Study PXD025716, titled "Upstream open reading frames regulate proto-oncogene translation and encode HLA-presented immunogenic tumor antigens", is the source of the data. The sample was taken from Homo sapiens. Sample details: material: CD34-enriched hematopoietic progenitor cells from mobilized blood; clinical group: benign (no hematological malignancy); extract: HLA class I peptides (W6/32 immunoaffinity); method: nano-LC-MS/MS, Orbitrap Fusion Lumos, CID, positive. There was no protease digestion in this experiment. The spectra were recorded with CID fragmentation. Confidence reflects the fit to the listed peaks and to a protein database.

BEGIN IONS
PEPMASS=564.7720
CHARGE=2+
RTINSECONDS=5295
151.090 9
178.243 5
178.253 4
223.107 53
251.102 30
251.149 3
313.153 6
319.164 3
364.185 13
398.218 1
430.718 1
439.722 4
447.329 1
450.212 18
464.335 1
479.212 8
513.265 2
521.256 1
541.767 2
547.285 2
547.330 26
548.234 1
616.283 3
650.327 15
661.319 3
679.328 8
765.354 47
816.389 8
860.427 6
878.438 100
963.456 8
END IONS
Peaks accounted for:
313.153: y2+ +FF
450.212: y3+ +H
650.327: y5+ +SI
765.354: y6+ +D
878.438: y7+ +L
439.722: y7++
521.256: y8++ +Y
251.102: b2+ +SY
364.185: b3+ +L
479.212: b4+ +D
679.328: b6+ +SI
816.389: b7+ +H
963.456: b8+ +F
860.427: y7-H2O+
430.718: y7-H2O++
548.234: b5-H2O+
661.319: b6-H2O+
223.107: a2+
251.149: internal IH
398.218: internal IHF
Possible sequences:
  SYLDSIHFF (99%)
Mods: none | Elemental formula: C55H73N11O15 | Bond coverage: 7 of 8 | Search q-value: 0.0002 | Protein: CREB-binding protein (CREBBP, Q92793) | Location: 1432-1440 | Organism: Homo sapiens | Precursor neutral mass: 1127.529 Da | Order not shown by the fragments: S5-I6